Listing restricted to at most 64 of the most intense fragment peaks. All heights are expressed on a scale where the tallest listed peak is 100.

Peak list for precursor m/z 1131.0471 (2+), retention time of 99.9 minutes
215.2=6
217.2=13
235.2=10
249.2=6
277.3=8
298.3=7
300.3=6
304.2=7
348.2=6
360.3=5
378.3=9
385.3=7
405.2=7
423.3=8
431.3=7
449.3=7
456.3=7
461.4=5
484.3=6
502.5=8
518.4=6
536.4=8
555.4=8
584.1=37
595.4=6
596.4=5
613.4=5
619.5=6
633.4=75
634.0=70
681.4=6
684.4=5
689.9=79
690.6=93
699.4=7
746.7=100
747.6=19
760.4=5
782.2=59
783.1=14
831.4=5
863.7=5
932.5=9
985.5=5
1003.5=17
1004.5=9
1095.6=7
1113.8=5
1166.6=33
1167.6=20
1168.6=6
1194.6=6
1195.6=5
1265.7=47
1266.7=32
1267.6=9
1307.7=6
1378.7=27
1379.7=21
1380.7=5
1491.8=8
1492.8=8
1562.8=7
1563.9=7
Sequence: APSAEVEM(+15.99)TAYVLLAYLTSES, confident
Modified residues: oxidation on M8
Bond coverage: 14 of 20
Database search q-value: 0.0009
Specificity: one end was not made by the enzyme
Peak annotations:
- y2-H2O, 217.2
- y2, 235.2
- y3-H2O, 304.2
- y4-H2O, 405.2
- y4, 423.3
- b5, 456.3
- y5-H2O, 518.4
- y5, 536.4
- b6, 555.4
- y6-H2O, 681.4
- b7, 684.4
- y6, 699.4
- b8, 831.4
- b9, 932.5
- b10-H2O, 985.5
- b10, 1003.5
- b10 isotope, 1004.5
- b11, 1166.6
- b11 isotope, 1167.6
- b12, 1265.7
- b12 isotope, 1266.7
- b13, 1378.7
- b13 isotope, 1379.7
- b14, 1491.8
- b14 isotope, 1492.8
- b15, 1562.8
- b15 isotope, 1563.9

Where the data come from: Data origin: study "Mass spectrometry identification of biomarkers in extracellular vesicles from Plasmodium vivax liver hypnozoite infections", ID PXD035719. Recorded for this sample: material: plasma extracellular vesicles. Cleaved with trypsin. Fragmentation: HCD; instrument: Orbitrap Fusion Lumos. The fragment scans are low resolution (about ±0.5 m/z).